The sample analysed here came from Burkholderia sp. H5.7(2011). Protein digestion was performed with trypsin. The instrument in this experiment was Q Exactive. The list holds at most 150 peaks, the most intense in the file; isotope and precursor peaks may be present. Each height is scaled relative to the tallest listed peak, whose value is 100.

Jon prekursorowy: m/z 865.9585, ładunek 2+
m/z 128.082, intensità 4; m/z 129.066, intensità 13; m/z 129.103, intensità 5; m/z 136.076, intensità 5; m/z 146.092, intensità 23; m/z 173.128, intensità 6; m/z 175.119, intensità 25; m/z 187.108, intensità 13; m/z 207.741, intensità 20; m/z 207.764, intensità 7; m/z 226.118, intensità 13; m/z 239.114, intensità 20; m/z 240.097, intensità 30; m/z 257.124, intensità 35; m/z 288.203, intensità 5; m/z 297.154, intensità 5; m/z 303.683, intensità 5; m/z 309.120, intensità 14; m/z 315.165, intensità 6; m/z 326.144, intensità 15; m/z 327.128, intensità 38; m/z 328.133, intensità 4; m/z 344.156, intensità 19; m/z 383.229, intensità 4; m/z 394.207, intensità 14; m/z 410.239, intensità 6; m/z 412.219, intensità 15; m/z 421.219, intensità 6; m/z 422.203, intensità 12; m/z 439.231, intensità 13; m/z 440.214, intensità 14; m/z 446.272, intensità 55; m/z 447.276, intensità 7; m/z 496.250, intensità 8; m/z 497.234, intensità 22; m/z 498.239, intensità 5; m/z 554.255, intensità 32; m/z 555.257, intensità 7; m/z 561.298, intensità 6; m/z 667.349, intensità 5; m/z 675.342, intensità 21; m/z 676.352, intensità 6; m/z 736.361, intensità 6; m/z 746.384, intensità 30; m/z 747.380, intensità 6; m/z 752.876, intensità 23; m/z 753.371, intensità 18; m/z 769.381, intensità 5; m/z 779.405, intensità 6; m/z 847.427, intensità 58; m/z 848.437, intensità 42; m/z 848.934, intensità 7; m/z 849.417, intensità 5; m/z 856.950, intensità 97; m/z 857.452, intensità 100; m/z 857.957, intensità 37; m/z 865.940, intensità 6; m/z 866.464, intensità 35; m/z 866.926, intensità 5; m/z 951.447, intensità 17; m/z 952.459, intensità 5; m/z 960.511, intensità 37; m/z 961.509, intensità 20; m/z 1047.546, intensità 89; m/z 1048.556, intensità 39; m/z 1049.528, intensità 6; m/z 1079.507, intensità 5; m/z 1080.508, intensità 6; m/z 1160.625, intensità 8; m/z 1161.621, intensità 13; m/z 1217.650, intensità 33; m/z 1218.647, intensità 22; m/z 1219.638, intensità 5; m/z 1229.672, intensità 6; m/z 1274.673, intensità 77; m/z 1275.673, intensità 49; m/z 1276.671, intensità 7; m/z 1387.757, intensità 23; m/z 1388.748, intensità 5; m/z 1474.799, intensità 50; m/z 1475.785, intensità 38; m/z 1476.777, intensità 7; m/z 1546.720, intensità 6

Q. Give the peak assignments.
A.
y1	175.119
y2	288.203
y4	446.272
y5	561.298
y6	675.342
y7	746.384
y8	847.427
y9	960.511
y10	1047.546
y11	1160.625
y12	1217.650
y13	1274.673
y14	1387.757
y15	1474.799
b2	257.124
b3	344.156
b2-H2O	239.114
b2-NH3	240.097
b3-H2O	326.144
b3-NH3	327.128
b4-H2O	439.231
b4-NH3	440.214
b5-H2O	496.250
b5-NH3	497.234
b6-NH3	554.255
p-H2O(2+)	856.950
int. SLGG	315.165
b3-NH3 iso1	328.133
y4 iso1	447.276
b5-NH3 iso1	498.239
b6-NH3 iso1	555.257
y8 iso1	848.437
p-H2O(2+) iso1	857.452
p-H2O(2+) iso2	857.957
y9 iso1	961.509
y10 iso1	1048.556
y12 iso1	1218.647
y13 iso1	1275.673
y13 iso2	1276.671

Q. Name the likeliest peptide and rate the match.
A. QQSLGGLSLTANDGTLR (99%)